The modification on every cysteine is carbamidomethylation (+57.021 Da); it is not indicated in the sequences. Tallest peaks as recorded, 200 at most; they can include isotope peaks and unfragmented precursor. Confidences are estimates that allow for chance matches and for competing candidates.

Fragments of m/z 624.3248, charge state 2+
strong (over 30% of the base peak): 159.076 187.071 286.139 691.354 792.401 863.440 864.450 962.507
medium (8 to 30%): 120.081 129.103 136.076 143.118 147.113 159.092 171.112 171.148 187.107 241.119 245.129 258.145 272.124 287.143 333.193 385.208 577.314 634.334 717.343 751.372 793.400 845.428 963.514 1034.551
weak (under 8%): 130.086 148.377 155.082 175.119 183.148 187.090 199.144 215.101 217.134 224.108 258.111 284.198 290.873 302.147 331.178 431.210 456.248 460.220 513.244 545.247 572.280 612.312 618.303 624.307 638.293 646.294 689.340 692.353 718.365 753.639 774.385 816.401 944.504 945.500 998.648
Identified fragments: 147.113 y1 +K | 333.193 y2 +W | 577.314 y4 +PF | 634.334 y5 +G | 691.354 y6 +G | 792.401 y7 +T | 863.440 y8 +A | 962.507 y9 +V | 187.071 b2 +DA | 286.139 b3 +V | 385.208 b4 +V | 456.248 b5 +A | 129.103 y1-H2O | 130.086 y1-NH3 | 774.385 y7-H2O | 845.428 y8-H2O | 944.504 y9-H2O | 159.076 a2 | 258.145 a3 | 143.118 int. AV-CO | 155.082 int. GP | 171.112 int. AV | 171.148 int. VV-CO | 199.144 int. VV | 217.134 int. PF-CO | 245.129 int. PF | 302.147 int. GPF | 431.210 int. PFW | 120.081 immonium F | 159.092 immonium W | 287.143 b3 13C | 692.353 y6 13C | 793.400 y7 13C | 864.450 y8 13C | 945.500 y9-H2O 13C | 963.514 y9 13C
Rank 1: DAVVATGGPFWK - high
Mods: none | Mass error: +0.3 ppm | Share of listed intensity explained: 80% | Backbone bonds with an ion: 9 of 11 | Protein match: Peroxidase (OLEA9_A071832, A0A8S0UPS3) | Protein's organism: Olea europaea | Measured neutral mass: 1246.635 Da | Residues whose order the peaks leave open: D1-A2, P9-F10

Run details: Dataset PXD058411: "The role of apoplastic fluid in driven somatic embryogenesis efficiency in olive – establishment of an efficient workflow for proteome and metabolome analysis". The origin of the sample is Olea europaea subsp. europaea. The study develops a workflow to analyse proteins and metabolites secreted by olive embryogenic cultures into their liquid conditioned medium, to explore factors affecting somatic embryogenesis competence. Secreted proteins were concentrated by lyophilization, precipitated, and identified by LC-MS/MS, while metabolites were profiled by NMR against fresh control medium. Experimental condition: strain: cultivar Galega vulgar, embryogenic line; material: conditioned culture medium (secretome). The enzyme used for digestion was trypsin. The instrument was Orbitrap Exploris 240.